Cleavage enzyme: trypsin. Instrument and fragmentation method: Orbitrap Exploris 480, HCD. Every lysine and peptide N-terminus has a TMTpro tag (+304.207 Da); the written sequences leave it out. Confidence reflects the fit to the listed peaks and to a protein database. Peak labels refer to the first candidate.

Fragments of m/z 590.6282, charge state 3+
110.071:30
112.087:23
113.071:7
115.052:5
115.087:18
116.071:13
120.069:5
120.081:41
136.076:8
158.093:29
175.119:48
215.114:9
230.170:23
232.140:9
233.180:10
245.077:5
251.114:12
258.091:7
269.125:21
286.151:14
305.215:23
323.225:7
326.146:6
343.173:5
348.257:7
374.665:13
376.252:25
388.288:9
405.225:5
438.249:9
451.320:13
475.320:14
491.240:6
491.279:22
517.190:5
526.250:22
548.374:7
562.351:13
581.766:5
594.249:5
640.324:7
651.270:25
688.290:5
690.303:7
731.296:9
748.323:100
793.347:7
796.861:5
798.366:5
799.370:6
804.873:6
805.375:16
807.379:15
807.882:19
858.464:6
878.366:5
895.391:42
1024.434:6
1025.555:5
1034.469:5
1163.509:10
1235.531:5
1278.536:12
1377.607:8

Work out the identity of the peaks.
| m/z | ion |
|---|---|
| 112.087 | R-17 immonium |
| 120.081 | F immonium |
| 158.093 | y1-17 |
| 175.119 | y1 |
| 215.114 | y2-17 |
| 232.140 | y2 |
| 245.077 | internal DE |
| 258.091 | internal PGC |
| 286.151 | internal ER |
| 305.215 | tag ion |
| 343.173 | y3-17 |
| 348.257 | a1 |
| 374.665 | y7(2+) |
| 376.252 | b1 |
| 438.249 | b5(2+) |
| 475.320 | b2 |
| 491.240 | y4 |
| 517.190 | internal PGCMQ |
| 526.250 | y9(2+) |
| 562.351 | a3 |
| 581.766 | y10-18(2+) |
| 594.249 | y5 |
| 640.324 | b9(2+) |
| 651.270 | y6 |
| 731.296 | y7-17 |
| 748.323 | y7 |
| 858.464 | b5-17 |
| 878.366 | y8-17 |
| 895.391 | y8 |
| 1034.469 | y9-17 |
| 1163.509 | y10-17 |
| 1278.536 | y11-17 |
| 1377.607 | y12-17 |

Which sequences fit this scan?
AVDERFPGCMQGR
Match confidence: 0.99

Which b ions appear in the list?
b1, b2, b5 and b9.